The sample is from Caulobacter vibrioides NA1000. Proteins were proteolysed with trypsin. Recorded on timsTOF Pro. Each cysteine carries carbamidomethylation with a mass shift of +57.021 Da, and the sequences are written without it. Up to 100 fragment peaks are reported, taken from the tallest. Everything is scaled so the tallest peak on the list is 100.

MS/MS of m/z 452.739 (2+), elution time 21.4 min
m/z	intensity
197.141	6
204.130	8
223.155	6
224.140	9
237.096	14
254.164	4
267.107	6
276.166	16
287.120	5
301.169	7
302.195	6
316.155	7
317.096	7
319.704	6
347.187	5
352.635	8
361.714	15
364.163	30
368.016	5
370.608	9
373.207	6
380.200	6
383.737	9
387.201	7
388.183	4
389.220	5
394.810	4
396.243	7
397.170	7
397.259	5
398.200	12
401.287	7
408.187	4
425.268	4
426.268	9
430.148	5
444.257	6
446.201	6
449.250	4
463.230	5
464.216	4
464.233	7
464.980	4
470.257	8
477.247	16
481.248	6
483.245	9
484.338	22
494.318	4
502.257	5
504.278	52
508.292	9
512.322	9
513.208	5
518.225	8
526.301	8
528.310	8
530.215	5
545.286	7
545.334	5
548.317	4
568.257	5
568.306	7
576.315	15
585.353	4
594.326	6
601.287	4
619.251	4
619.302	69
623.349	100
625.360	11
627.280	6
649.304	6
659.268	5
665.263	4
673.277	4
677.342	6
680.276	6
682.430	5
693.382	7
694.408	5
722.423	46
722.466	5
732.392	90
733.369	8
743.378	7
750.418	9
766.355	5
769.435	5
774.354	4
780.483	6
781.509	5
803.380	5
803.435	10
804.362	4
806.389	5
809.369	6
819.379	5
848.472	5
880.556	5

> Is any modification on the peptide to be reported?
Negative.

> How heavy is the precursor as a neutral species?
903.463 Da, the result of (m/z minus 1.00728) times 2.

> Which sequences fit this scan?
TALDVETR
Assignment confidence: near certain, 99%

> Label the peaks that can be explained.
y(2) at 276.166; y(3)-H2O at 387.201; y(3)-NH3 at 388.183; y(4) at 504.278; y(5)-H2O at 601.287; y(5) at 619.302; y(6) at 732.392; y(7) at 803.435